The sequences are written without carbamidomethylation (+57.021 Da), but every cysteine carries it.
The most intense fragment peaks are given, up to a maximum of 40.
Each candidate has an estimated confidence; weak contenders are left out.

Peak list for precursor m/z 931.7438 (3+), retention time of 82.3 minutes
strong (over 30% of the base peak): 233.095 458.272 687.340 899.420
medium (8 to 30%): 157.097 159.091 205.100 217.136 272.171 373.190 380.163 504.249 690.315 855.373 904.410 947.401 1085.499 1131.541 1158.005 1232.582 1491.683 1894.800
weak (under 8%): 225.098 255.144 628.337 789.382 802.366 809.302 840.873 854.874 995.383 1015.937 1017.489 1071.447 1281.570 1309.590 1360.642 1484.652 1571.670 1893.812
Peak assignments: 272.171 = y2, 458.272 = y4, 687.340 = y7, 802.366 = y8, 899.420 = y9, 1085.499 = y10, 1309.590 = y12, 1893.812 = y18, 947.401 = y18 2+, 1015.937 = y19 2+, 1158.005 = y22 2+, 233.095 = b2, 380.163 = b3, 1484.652 = b14, 1571.670 = b15, 854.874 = b16 2+, 1894.800 = b17, 255.144 = y2-NH3, 1071.447 = y20-NH3 2+, 205.100 = a2, 157.097 = internal-VG, 225.098 = internal-SH, 159.091 = imm(W), 855.373 = b16 2+ isotope
Likeliest peptide: TMFVGVQHPGEEGDSHWPDGGDSVPR, secure, 99%
PTMs: none
Backbone bonds with an ion: 13 of 25
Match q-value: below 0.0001
Species: Ruegeria pomeroyi
Order taken from the database: T1-M2, G5-Q7, P9-D14, G20-D22, S23-V24, P25-R26

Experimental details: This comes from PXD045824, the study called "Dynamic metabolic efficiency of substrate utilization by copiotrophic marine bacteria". Species listed for the study: Alteromonas macleodii and Ruegeria pomeroyi DSS-3. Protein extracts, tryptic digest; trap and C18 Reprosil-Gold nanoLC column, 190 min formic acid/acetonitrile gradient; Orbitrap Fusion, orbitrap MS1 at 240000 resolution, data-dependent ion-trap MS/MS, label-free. Sample details: strain: DSS-3; material: cells; medium: acetate. The peptides come from proteins digested with trypsin. Instrument of acquisition: Orbitrap Fusion.